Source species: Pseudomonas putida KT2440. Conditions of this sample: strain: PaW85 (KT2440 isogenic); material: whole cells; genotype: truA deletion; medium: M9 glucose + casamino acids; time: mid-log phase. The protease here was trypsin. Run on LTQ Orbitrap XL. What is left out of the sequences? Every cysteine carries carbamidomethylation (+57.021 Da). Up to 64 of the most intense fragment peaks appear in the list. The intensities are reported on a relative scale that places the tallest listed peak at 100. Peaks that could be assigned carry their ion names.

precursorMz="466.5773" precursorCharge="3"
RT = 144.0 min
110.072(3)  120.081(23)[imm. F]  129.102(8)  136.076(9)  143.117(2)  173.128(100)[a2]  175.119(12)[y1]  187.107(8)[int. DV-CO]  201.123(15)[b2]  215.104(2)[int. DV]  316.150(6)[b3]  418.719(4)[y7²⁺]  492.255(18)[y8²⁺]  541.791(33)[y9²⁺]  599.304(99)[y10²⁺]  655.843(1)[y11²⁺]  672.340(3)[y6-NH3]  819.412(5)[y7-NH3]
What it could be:
#1 SLDVFFGRETAR | high, 99%
Modifications: none
Calculated mass: 1396.7099 Da
Protein's organism: Pseudomonas putida
Precursor neutral mass: 1396.710 Da
Order not shown by the fragments: F6-A11